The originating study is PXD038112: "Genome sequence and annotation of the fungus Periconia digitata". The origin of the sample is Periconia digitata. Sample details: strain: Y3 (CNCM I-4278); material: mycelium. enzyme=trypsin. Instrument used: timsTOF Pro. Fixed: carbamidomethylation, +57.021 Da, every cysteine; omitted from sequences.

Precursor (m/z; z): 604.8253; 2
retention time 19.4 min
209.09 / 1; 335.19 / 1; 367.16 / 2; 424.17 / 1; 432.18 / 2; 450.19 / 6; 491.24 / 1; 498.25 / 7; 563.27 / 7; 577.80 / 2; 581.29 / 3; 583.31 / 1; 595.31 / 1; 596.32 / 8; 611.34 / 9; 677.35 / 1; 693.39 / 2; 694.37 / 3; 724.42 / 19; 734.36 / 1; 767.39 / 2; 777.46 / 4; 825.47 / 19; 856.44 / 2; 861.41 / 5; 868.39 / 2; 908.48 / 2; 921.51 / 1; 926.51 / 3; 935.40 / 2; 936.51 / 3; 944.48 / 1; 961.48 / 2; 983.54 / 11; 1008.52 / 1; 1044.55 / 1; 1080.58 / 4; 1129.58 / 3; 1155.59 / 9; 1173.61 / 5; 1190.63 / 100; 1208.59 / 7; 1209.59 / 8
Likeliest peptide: QPGTTLLYSTK (confidence 0.99)
Modifications: none
From protein: Kynurenine 3-monooxygenase (BNA4, A0A9W4UI02)
Location: 39-49
Observed mass: 1207.636 Da
Ion assignments: 335.19 -> y(3)+ +STK; 498.25 -> y(4)+ +Y; 611.34 -> y(5)+ +L; 724.42 -> y(6)+ +L; 825.47 -> y(7)+ +T; 926.51 -> y(8)+ +T; 983.54 -> y(9)+ +G; 1080.58 -> y(10)+ +P; 961.48 -> b(9)+; 209.09 -> b(2)-NH3+; 367.16 -> b(4)-NH3+; 581.29 -> b(6)-NH3+; 693.39 -> b(7)-H2O+; 694.37 -> b(7)-NH3+; 856.44 -> b(8)-H2O+; 944.48 -> b(9)-NH3+; 596.32 -> precursor-NH3++